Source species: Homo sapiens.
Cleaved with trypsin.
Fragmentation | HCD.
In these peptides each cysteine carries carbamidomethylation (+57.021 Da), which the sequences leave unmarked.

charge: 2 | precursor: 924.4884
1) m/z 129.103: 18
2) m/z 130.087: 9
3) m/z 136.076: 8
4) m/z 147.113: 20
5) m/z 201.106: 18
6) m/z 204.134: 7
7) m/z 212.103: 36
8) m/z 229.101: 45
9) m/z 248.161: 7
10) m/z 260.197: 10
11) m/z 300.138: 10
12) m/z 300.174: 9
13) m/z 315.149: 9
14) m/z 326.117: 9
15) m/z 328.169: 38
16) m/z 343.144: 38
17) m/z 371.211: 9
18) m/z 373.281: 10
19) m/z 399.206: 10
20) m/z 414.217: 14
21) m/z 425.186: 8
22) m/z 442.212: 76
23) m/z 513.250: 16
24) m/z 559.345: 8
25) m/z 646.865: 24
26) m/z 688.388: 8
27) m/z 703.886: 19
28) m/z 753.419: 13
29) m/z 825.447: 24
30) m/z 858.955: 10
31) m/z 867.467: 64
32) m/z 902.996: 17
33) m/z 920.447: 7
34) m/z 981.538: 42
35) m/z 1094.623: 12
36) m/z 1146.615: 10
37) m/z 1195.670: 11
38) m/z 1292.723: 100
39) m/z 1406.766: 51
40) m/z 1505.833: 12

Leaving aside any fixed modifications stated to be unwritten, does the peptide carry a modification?
Yes (carbamylation on the N-terminus).

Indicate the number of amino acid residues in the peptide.
Number of residues: 17.

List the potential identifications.
(carb)-APMVNPTLGVHEADLLK, 0.99

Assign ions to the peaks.
147.113 = y1, 260.197 = y2, 373.281 = y3, 559.345 = y5, 688.388 = y6, 825.447 = y7, 981.538 = y9, 1094.623 = y10, 1195.670 = y11, 1292.723 = y12, 646.865 = y12++, 1406.766 = y13, 703.886 = y13++, 1505.833 = y14, 753.419 = y14++, 867.467 = y16++, 212.103 = b2, 343.144 = b3, 442.212 = b4, 129.103 = y1-H2O, 130.087 = y1-NH3, 858.955 = y16-NH3++, 315.149 = a3, 414.217 = a4, 201.106 = PM-CO internal, 229.101 = PM internal, 328.169 = PMV internal

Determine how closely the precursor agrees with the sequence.
The error is +0.6 ppm relative to the theoretical m/z of 924.4878.

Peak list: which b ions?
b2, b3 and b4.